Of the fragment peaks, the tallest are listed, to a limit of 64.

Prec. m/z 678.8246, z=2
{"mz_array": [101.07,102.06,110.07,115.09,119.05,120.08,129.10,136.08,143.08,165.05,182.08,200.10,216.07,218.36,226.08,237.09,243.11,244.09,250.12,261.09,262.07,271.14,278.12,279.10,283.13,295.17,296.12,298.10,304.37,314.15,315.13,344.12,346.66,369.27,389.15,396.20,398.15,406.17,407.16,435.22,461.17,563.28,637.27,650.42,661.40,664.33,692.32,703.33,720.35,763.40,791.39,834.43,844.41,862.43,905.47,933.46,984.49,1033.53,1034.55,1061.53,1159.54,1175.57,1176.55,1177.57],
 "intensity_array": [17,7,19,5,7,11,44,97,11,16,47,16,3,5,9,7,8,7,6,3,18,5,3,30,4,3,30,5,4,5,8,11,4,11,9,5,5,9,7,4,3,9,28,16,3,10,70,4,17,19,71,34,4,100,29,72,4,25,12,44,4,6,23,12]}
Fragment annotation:
- 182.08: y1
- 296.12: y2
- 435.22: b3
- 563.28: b4
- 692.32: b5
- 346.66: b5^2
- 791.39: b6
- 396.20: b6^2
- 862.43: b7
- 933.46: b8
- 1061.53: b9
- 1175.57: b10
- 278.12: y2-H2O
- 279.10: y2-NH3
- 406.17: y3-H2O
- 407.16: y3-NH3
- 844.41: b7-H2O
- 763.40: a6
- 834.43: a7
- 905.47: a8
- 1033.53: a9
- 115.09: internal-AA-CO
- 143.08: internal-AA
- 200.10: internal-AQ
- 243.11: internal-QN
- 271.14: internal-AAQ
- 314.15: internal-AQN
- 389.15: internal-MQE
- 101.07: imm. Q
- 102.06: imm. E
- 120.08: imm. F
- 136.08: imm. Y
Ranked matches:
1. RFMQEVAAQNY	99%
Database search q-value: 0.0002 | Observed mass: 1355.635 Da | Residues whose order the peaks leave open: R1-M3

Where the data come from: Sample: Homo sapiens. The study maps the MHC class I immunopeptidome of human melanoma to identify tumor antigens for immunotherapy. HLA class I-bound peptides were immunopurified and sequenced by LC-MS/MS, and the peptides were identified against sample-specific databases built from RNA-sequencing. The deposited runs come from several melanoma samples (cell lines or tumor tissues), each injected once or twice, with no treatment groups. Recorded for this sample: extract: MHC class I immunoprecipitated peptides. No enzymatic digestion preceded the measurement of these peptides. Spectrometer: orbitrap.